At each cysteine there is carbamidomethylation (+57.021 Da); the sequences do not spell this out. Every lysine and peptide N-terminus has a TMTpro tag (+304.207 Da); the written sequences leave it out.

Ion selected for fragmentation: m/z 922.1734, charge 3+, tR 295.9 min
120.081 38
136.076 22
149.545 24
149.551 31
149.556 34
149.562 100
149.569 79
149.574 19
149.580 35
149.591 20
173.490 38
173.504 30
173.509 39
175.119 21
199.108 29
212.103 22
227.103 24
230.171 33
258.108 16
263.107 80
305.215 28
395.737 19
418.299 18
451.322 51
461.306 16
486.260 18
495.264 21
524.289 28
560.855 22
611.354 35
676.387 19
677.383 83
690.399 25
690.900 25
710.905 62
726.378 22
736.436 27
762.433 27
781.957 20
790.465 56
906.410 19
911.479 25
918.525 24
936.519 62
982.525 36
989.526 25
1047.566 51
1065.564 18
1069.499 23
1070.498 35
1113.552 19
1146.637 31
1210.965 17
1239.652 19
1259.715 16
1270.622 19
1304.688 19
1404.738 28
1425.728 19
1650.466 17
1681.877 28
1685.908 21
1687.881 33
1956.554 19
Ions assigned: 451.322 [y1], 611.354 [y2], 726.378 [y3], 936.519 [y5], 1065.564 [y6], 1404.738 [y9], 461.306 [b2], 677.383 [b4], 790.465 [b5], 918.525 [b6], 1047.566 [b7], 1146.637 [b8], 1259.715 [b9], 305.215 [cleaved tag]
Top candidate: GVTDLQEVITPEIEPLDCK - 99%
Bonds covered: 13 of 18 | Protein: A-kinase anchor protein 13 (Akap13, E9Q394) | Location: 1119-1137 | Protein's organism: Mus musculus | Neutral mass: 2763.498 Da | Order not fixed by the main ion series: G1-V2, T3-D4, P11-I13, P15-L16

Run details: The biological material was derived from Mus musculus. Enzymatic digestion was performed using trypsin. Setup: Orbitrap Fusion, HCD.